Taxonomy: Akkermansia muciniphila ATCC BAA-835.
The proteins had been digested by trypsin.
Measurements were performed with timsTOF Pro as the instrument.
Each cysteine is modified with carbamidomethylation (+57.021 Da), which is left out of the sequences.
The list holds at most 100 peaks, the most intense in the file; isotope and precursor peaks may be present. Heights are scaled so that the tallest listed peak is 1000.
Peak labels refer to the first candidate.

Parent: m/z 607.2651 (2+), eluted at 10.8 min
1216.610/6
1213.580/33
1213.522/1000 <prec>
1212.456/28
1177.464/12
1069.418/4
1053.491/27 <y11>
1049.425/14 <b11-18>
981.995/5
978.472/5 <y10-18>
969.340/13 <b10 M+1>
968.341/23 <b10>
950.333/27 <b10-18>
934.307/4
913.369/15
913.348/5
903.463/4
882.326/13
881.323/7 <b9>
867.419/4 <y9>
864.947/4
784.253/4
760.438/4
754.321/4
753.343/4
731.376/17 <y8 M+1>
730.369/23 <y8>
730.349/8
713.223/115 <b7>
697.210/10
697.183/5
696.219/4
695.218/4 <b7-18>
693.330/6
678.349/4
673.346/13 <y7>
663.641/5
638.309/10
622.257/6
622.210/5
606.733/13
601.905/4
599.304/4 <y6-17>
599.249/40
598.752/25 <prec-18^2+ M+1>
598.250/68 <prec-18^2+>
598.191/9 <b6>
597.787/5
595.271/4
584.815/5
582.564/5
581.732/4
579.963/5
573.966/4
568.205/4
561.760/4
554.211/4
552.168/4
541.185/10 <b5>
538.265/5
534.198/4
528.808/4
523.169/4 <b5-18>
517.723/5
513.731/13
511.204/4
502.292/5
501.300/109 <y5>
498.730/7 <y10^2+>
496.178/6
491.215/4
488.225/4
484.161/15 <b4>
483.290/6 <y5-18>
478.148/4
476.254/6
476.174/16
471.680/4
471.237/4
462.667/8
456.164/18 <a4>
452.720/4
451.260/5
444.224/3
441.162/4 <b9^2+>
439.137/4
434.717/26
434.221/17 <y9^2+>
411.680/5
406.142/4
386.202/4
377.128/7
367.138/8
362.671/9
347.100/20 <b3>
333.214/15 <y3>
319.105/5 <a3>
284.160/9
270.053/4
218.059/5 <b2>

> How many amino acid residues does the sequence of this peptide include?
12 residues.

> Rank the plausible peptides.
#1 CGEHGGDPASVK, 0.99

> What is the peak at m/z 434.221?
That peak, m/z 434.221, is y9^2+: the last 9 residues (HGGDPASVK), charge 2+.

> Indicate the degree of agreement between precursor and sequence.
That is an error of -3.0 ppm, since the calculated m/z is 607.2669.

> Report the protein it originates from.
Pyruvate, phosphate dikinase (Amuc_1974, B2UNS1), residues 871 to 882.

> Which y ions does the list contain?
y3, y5, y7, y8, y9, y10 and y11.